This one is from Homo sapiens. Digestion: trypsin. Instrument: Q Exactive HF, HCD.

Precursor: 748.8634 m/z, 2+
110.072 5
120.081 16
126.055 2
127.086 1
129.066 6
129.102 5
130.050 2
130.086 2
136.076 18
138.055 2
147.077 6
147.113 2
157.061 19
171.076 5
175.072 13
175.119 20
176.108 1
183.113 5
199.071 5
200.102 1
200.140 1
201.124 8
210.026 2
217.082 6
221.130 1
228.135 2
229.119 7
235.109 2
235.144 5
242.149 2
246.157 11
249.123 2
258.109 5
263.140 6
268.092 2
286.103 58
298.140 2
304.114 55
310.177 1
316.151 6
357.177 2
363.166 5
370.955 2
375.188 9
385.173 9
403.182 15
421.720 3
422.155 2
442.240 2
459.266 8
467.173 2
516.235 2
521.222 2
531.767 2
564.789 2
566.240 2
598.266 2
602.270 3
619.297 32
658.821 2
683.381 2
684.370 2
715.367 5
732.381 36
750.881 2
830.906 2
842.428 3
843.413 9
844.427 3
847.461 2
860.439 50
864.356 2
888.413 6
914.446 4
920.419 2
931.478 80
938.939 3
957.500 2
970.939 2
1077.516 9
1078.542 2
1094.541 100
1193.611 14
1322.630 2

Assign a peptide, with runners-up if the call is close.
{"SSEVYAQLC[Carbamidomethyl]NVAR": "99%"}

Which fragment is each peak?
immonium Y (136.08) | a2+ (147.08) | b2-H2O+ (157.06) | b2+ (175.07) | y1+ (175.12) | int(SE-H2O) (199.07) | int(AQ) (200.10) | int(EV-CO) (201.12) | int(SE) (217.08) | int(EV) (229.12) | int(YA) (235.11) | int(VY-CO) (235.14) | int(QL) (242.15) | y2+ (246.16) | int(VY) (263.14) | b3-H2O+ (286.10) | int(SEV-H2O) (298.14) | b3+ (304.11) | int(SEV) (316.15) | int(YAQ) (363.17) | a4+ (375.19) | b4-H2O+ (385.17) | b4+ (403.18) | y4-NH3+ (442.24) | y4+ (459.27) | b5+ (566.24) | y5-NH3+ (602.27) | y5+ (619.30) | y6+ (732.38) | y7-NH3+ (843.41) | y7+ (860.44) | y8-NH3+ (914.45) | y8+ (931.48) | y9-NH3+ (1077.52) | y9+ (1094.54) | y10+ (1193.61)

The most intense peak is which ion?
For m/z 1094.541, the assignment is y9+: the last 9 residues (YAQLCNVAR), charge 1+.

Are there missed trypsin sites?
Zero missed sites.

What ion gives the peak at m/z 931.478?
m/z 931.478 represents y8+, namely the last 8 residues (AQLCNVAR), charge 1+.